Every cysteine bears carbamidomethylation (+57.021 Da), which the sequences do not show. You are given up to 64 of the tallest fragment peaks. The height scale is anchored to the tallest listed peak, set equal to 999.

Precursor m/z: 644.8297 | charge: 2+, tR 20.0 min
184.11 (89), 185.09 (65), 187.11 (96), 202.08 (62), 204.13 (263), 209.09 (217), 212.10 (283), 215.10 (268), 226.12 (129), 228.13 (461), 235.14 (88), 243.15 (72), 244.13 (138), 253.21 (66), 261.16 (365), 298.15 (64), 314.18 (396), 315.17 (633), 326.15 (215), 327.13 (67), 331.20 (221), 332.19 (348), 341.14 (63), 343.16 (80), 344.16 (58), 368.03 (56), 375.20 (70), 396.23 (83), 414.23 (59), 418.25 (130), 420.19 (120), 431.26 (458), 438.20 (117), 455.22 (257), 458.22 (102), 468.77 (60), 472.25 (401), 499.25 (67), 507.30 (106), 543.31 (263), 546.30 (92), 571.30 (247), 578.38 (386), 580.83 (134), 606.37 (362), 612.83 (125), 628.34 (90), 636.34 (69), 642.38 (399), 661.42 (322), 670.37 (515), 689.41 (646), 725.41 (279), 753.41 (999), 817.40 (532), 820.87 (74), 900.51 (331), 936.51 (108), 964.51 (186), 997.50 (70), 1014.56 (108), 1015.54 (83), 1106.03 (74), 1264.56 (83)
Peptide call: RGPM[Oxidation]LVM[Oxidation]PNNK [secure]
Calculated monoisotopic mass: 1287.6428 Da
Mass error: +1.6 ppm
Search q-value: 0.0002
Residues whose order the peaks leave open: R1-M4, N10-K11
Fragment assignments:
| m/z | ion |
|---|---|
| 753.41 | b7-CH4SO |
| 817.40 | b7 |
| 670.37 | b6 |
| 472.25 | y4 |
| 642.38 | a6 |
| 261.16 | y2 |
| 606.37 | b6-CH4SO |
| 543.31 | a5 |
| 455.22 | y4-NH3 |
| 571.30 | b5 |
| 244.13 | y2-NH3 |
| 507.30 | b5-CH4SO |
| 458.22 | b4 |
| 243.15 | y2-H2O |
| 375.20 | y3 |

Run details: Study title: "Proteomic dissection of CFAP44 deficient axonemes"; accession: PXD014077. organism=Leishmania mexicana MHOM/GT/2001/U1103. Sample details: strain: MHOM/GT/2001/U1103 Cas9 T7; material: flagellar skeletons (axonemes) of promastigotes; genotype: parental (Cas9 T7); extract: detergent- and salt-insoluble flagellar skeleton fraction. The protease here was trypsin. Mass spectrometer: Q Exactive. Fragmentation method: HCD.